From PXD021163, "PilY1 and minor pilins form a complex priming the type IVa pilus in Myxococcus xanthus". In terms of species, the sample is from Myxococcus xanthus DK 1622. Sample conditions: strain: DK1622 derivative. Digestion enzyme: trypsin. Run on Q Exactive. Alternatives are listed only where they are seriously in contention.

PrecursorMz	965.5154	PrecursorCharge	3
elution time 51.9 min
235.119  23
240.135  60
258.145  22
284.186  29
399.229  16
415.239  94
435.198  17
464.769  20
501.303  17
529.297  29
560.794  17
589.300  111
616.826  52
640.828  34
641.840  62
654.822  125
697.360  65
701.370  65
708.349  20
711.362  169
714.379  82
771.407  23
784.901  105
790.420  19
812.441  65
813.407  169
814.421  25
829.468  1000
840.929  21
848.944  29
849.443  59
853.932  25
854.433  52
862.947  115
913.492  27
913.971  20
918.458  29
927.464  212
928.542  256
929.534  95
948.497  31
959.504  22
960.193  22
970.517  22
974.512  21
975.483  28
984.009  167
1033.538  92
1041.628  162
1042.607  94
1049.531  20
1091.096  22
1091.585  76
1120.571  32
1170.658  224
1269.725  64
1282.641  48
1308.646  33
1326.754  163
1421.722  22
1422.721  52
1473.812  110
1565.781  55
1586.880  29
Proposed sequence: KETGINAPHTAGMLFGVELVPFNRPAK
How sure: 0.99
PTMs: none; Calculated monoisotopic mass: 2893.5273 Da; Explained intensity: 80%; Cleavages seen: 15 of 26; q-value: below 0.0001; Observed mass: 2893.524 Da; Residues the ladder does not order: K1-E2, T3-I5, N6-A7, P8-H9, P21-K27
Matched peaks: 235.119 = internal PH, 240.135 = b2-H2O, 258.145 = b2, 415.239 = y7++, 464.769 = y8++, 501.303 = a5, 529.297 = b5, 560.794 = b11++, 589.300 = b12++, 654.822 = b13++, 697.360 = b7-NH3, 711.362 = b14++, 714.379 = b7, 784.901 = b15++, 812.441 = y7-NH3, 813.407 = b16++, 829.468 = y7, 853.932 = b17-H2O++, 854.433 = b17-NH3++, 862.947 = b17++, 918.458 = b18-H2O++, 927.464 = b18++, 928.542 = y8, 948.497 = b9, 959.504 = p-H2O+++, 975.483 = b19-NH3++, 984.009 = b19++, 1033.538 = b20++, 1041.628 = y9, 1049.531 = b10, 1091.096 = y20++, 1120.571 = b11, 1170.658 = y10, 1269.725 = y11, 1308.646 = b13, 1326.754 = y12, 1421.722 = b14, 1473.812 = y13, 1586.880 = y14